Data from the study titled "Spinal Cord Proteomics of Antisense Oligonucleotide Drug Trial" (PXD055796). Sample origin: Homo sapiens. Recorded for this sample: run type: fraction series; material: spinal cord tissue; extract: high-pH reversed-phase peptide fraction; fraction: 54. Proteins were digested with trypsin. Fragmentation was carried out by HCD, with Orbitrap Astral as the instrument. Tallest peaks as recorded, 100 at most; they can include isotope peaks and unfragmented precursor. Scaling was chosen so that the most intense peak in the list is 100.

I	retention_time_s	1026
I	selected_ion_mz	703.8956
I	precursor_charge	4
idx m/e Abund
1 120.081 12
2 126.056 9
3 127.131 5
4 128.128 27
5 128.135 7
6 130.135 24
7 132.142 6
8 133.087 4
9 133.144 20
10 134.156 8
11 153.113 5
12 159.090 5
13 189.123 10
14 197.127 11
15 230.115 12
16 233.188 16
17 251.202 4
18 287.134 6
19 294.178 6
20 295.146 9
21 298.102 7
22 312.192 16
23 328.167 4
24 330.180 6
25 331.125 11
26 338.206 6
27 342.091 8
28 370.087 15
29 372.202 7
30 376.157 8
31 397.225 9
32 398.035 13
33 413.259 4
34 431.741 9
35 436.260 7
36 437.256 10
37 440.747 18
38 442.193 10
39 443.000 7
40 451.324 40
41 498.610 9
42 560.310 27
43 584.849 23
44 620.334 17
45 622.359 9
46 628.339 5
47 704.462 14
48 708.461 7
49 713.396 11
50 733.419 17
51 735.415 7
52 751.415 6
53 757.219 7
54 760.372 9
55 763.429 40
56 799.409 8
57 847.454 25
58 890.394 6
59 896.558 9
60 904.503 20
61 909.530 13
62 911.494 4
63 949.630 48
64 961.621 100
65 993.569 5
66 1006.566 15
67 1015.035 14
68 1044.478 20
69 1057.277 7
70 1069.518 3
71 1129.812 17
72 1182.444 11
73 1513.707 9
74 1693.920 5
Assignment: [TMTpro]-MPSLFISGLSDQLIPPVMMK[TMTpro], fairly confident, 90%
Modifications: a TMTpro tag on the N-terminus and a TMTpro tag on K20; Bond coverage: 9 of 19; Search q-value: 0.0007; Protein: Protein ABHD13 (ABHD13, Q7L211); Species: Homo sapiens; Observed mass: 2811.553 Da; Order not shown by the fragments: P2-S3, F5-I6, S7-L13, P16-V17
Peak assignments: y1 (451.324), y3 (713.396), y5 (909.530), y6 (1006.566), b1 (436.260), b3 (620.334), b4 (733.419), b6 (993.569), b13 (1693.920), imm F (120.081), reporter ion (127.131), reporter ion (128.128), reporter ion (128.135), reporter ion (130.135), reporter ion (132.142), reporter ion (133.144), reporter ion (134.156)